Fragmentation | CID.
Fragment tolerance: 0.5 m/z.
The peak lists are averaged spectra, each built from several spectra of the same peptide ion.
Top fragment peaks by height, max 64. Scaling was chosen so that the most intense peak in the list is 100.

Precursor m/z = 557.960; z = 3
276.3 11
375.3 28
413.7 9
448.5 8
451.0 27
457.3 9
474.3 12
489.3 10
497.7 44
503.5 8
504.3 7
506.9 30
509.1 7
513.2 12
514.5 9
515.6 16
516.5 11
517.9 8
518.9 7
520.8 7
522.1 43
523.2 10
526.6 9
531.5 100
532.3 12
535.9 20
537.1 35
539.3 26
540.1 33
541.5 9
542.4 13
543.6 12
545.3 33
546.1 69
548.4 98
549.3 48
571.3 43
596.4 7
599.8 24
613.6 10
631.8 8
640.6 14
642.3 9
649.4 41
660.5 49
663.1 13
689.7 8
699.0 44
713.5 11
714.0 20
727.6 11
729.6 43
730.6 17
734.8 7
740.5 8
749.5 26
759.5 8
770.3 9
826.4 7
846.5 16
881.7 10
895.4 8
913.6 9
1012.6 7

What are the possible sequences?
1) RPNETDISVEGVVTR [very high, 99%]

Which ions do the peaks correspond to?
ion	m/z
y2+	276.3
y3+	375.3
y4+	474.3
y5+	531.5
y6+	660.5
y7+	759.5
y8+	846.5
b6+	713.5
b7+	826.4
b7++	413.7
b8+	913.6
b9+	1012.6
b9++	506.9
b10++	571.3
b11++	599.8
b12++	649.4
b13++	699.0
y5-NH3+	514.5
b8-H2O+	895.4
b8-H2O++	448.5
b12-H2O++	640.6
b14-H2O++	740.5
b8++ or y4-NH3+	457.3
b14++ or y14-H2O++	749.5

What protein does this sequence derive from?
DNA polymerase alpha-associated DNA helicase A (hcs1, O94247), residues 112 to 126.

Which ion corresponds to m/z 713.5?
Assignment for m/z 713.5: b6+, i.e. the first 6 residues (RPNETD), charge 1+.

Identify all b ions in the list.
b6, b7, b8, b9, b10, b11, b12 and b13.